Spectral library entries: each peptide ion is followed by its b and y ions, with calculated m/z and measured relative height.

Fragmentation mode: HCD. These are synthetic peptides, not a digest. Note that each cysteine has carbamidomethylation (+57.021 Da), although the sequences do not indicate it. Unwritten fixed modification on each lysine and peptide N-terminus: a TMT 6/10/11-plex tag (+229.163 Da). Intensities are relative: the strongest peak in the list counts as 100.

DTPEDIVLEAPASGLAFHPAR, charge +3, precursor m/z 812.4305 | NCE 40
175.119 15 y1
343.209 12 y3
345.197 8 b1
446.245 15 b2
480.268 7 y4
627.336 5 y5
672.340 6 b4
698.373 8 y6
787.367 100 b5
811.457 2 y7
868.479 7 y8
900.451 44 b6
955.511 12 y9
999.520 22 b7
1026.548 8 y10
1112.604 5 b8
1123.601 32 y11
1194.638 7 y12
1241.646 3 b9
1312.683 1 b10
1323.680 4 y13
1436.765 3 y14

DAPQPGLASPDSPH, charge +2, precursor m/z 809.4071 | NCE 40
156.077 100 y1
253.130 70 y2
340.162 10 y3
345.197 52 b1
416.234 51 b2
455.188 3 y4
513.287 15 b3
552.241 18 y5
639.273 6 y6
641.346 72 b4
710.310 2 y7
738.398 3 b5
908.504 17 b7
977.469 5 y10
979.541 11 b8
1066.573 7 b9
1202.580 1 y12
1278.653 3 b11

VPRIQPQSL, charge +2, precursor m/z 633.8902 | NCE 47
132.102 13 y1
219.134 8 y2
329.239 100 b1
347.193 3 y3
348.242 3 b4++
412.271 7 b5++
426.291 2 b2
444.245 17 y4
460.798 5 b6++
524.827 3 b7++
568.343 1 b8++
572.304 1 y5
582.393 5 b3
695.477 5 b4
823.535 3 b5
938.542 16 y8

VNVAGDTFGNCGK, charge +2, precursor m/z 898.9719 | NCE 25
329.239 68 b1
376.276 13 y1
433.297 20 y2
443.282 29 b2
542.350 59 b3
593.328 13 y3
613.387 43 b4
670.409 14 b5
707.371 11 y4
764.392 33 y5
785.435 100 b6
886.483 14 b7
911.461 20 y6
1012.508 83 y7
1033.552 17 b8
1090.573 6 b9
1127.535 11 y8
1184.557 42 y9
1204.616 9 b10
1255.594 59 y10
1354.662 13 y11
1364.647 7 b11
1468.705 44 y12

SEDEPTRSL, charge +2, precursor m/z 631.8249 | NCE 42
132.102 7 y1
219.134 11 y2
317.202 13 b1
375.235 5 y3
446.245 16 b2
476.283 2 y4
522.762 11 b7++
561.272 100 b3
566.278 5 b8++
573.336 49 y5
690.314 62 b4
702.378 36 y6
787.367 3 b5
817.405 5 y7
888.415 6 b6
946.448 2 y8

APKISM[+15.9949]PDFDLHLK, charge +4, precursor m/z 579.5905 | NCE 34
301.207 11 b1
313.713 75 y3++
370.255 65 y4++
376.276 64 y1
378.263 4 b3++
427.768 4 y5++
434.805 10 b4++
478.321 9 b5++
489.360 100 y2
501.303 26 y6++
551.838 30 b6++
607.343 4 y8++
609.667 12 b12+++
626.419 31 y3
647.362 3 b13+++
657.878 26 b8++
672.385 4 y13+++
731.412 3 b9++
739.503 3 y4
780.918 2 y11++
788.926 66 b10++
845.468 24 b11++
854.530 2 y5
1001.598 1 y6

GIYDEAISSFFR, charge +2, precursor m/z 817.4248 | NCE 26
175.119 27 y1
287.192 12 b1
322.187 3 y2
400.276 33 b2
469.256 3 y3
556.288 8 y4
563.339 12 b3
643.320 13 y5
678.366 100 b4
756.404 8 y6
807.409 28 b5
827.441 31 y7
878.446 23 b6
956.484 90 y8
991.530 27 b7
1071.510 15 y9
1078.562 10 b8
1165.594 8 b9
1234.574 31 y10
1312.662 8 b10
1347.658 6 y11
1459.731 12 b11

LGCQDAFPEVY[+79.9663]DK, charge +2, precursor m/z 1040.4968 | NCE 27
343.254 23 b1
376.276 100 y1
400.276 5 b2
491.303 8 y2
560.306 7 b3
688.365 10 b4
734.332 18 y3
803.392 85 b5
833.401 15 y4
874.429 30 b6
962.443 12 y5
1021.497 81 b7
1059.496 70 y6
1206.565 11 y7
1247.593 6 b9
1277.602 28 y8
1346.661 5 b10
1392.629 3 y9
1704.718 7 b12

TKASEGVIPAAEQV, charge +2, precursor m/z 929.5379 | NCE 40
118.086 5 y1
246.145 9 y2
331.218 5 b1
375.187 1 y3
566.342 100 b7++
614.314 7 y6
622.884 44 b8++
671.411 2 b9++
688.476 11 b2
706.929 3 b10++
759.513 10 b3
846.545 6 b4
975.588 17 b5
1032.609 49 b6
1131.677 41 b7
1244.761 14 b8
1412.851 1 b10

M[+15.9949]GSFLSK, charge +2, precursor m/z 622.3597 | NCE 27
376.276 78 y1
377.206 100 b1
434.227 21 b2
463.308 83 y2
521.259 30 b3
576.392 59 y3
668.328 32 b4
723.460 55 y4
781.412 36 b5
810.492 27 y5
867.514 93 y6

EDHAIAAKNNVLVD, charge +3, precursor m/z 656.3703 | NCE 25
233.113 40 y2
306.153 20 b3++
341.672 87 b4++
346.197 20 y3
398.214 93 b5++
433.732 80 b6++
469.251 20 b7++
611.299 13 b3
647.880 67 b8++
682.336 13 b4
704.901 40 b9++
761.923 47 b10++
795.420 13 b5
811.457 93 b11++
867.999 100 b12++
1101.646 13 y8
1172.684 20 y9

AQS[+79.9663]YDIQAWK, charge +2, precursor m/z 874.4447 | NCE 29
301.207 45 b1
376.276 100 y1
429.266 43 b2
562.355 59 y2
633.392 49 y3
761.451 43 y4
987.439 10 b6
989.562 22 y6
1115.497 12 b7
1152.625 28 y7
1186.534 8 b8
1372.614 6 b9

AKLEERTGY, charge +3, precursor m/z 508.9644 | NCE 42
182.081 56 y1
239.103 41 y2
301.207 24 b1
329.736 35 b2++
340.150 7 y3
386.278 41 b3++
450.800 100 b4++
496.251 28 y4
515.321 80 b5++
612.843 15 y8++
625.294 77 y5
754.337 22 y6
867.421 32 y7

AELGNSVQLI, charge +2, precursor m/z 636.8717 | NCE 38
132.102 14 y1
245.186 20 y2
301.207 5 b1
373.245 3 y3
430.250 21 b2
543.334 25 b3
600.355 30 b4
714.398 45 b5
801.430 100 b6
900.499 46 b7
1028.557 27 b8